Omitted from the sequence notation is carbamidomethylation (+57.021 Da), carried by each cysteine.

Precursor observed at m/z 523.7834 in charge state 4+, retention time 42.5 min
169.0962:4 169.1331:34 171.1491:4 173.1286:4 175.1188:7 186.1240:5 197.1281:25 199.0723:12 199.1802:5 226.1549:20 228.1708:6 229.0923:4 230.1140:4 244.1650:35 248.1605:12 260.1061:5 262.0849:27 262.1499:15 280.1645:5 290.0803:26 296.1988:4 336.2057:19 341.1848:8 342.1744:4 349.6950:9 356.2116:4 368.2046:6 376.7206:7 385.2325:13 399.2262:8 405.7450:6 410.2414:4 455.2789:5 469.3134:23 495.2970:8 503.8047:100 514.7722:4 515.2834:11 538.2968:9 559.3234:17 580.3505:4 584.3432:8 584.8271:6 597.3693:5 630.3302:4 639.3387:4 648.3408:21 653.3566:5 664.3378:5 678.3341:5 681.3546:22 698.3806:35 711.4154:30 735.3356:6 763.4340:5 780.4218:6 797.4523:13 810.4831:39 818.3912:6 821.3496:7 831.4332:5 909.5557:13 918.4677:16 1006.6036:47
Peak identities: 244.1650: y2 +PK, 469.3134: y4 +PK, 597.3693: y5 +Q, 711.4154: y6 +N, 356.2116: y6^2, 810.4831: y7 +V, 405.7450: y7^2, 909.5557: y8 +V, 455.2789: y8^2, 1006.6036: y9 +P, 503.8047: y9^2, 336.2057: y9^3, 648.3408: y11^2 +CE, 228.1708: b2 +VK, 584.3432: b5 +ELN, 698.3806: b6 +N, 349.6950: b6^2, 797.4523: b7 +V, 399.2262: b7^2, 226.1549: y2-H2O, 580.3505: y5-NH3, 495.2970: y9-NH3^2, 559.3234: y10-H2O^2, 639.3387: y11-H2O^2, 681.3546: b6-NH3, 341.1848: b6-NH3^2, 780.4218: b7-NH3, 169.1331: internal-PV-CO, 197.1281: internal-PV, 229.0923: internal-NN, 260.1061: internal-VC, 262.0849: internal-CE-CO, 290.0803: internal-CE, 296.1988: internal-PVV, 342.1744: internal-LNN, 410.2414: internal-PVVN, 538.2968: internal-PVVNQ
First choice: VKELNNVCEPVVNQPKPK
Estimated confidence: secure, 99%
Alternative assignments: none
PTMs: only the fixed ones
Calculated mass: 2091.1147 Da
Mass error: -4.9 ppm
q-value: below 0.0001
Residues whose order the peaks leave open: V1-K2, E3-N5, C8-E9, P15-K16, P17-K18

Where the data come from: The sample originates from Cricetulus griseus. Cells were lysed in RIPA buffer with sonication, then digested with trypsin by semi-automated SP3. Peptides were separated by nano C18 reversed-phase LC with a 150 min gradient and analysed by Orbitrap DDA (top 20 HCD) in positive mode. Sample details: strain: CHO-K1 (monoclonal antibody producing); material: cells; medium: SFM-II; treatment: 37 °C (no shift). Peptides were produced with trypsin as the protease. Fragmentation by HCD; spectra measured on Orbitrap Eclipse.